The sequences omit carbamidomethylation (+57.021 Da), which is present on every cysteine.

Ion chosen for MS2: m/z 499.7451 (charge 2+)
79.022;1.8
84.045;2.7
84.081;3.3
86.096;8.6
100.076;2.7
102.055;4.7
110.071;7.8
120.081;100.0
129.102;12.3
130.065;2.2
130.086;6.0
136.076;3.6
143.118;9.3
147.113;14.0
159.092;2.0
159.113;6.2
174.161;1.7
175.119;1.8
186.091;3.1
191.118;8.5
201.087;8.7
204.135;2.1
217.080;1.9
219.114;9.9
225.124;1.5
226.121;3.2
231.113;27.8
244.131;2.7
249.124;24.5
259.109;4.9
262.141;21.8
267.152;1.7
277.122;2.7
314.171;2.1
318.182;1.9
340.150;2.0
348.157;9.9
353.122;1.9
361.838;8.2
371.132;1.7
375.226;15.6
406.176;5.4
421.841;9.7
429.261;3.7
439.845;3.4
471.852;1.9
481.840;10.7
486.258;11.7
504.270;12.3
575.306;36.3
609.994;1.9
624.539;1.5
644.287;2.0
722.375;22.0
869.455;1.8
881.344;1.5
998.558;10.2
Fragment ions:
120.081,immonium F
575.306,y5
249.124,a2
722.375,y6
262.141,y2
375.226,y3
147.113,y1
129.102,y1-H2O
504.270,y4
486.258,y4-H2O
348.157,int(FAE)
219.114,int(FA)
201.087,int(AE)
86.096,immonium L/I
191.118,int(FA-CO)
130.086,y1-NH3
406.176,b3-H2O
259.109,b2-H2O
102.055,a1
84.081,immonium K-NH3
277.122,b2
84.045,immonium E-H2O
244.131,y2-H2O
314.171,int(AEL)
869.455,y7
Top candidate: EFFAELDK
Posterior probability: 99%
Other candidates: none found
PTMs: none; Explained intensity: 71%; Bonds covered: 7 of 7; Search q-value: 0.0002; Species: Homo sapiens

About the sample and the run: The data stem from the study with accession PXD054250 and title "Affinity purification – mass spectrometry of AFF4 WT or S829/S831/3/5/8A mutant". Sample species: Homo sapiens. The sample: strain: HEK293T; material: cells; treatment: insulin; dose: 100 nM; time: 30 min; extract: anti-FLAG immunoprecipitation. The proteins were cleaved with trypsin. Spectra were acquired on Orbitrap Fusion Lumos. These are deconvoluted peaks, so an ion of higher charge, the precursor included, can appear at its 1+ m/z.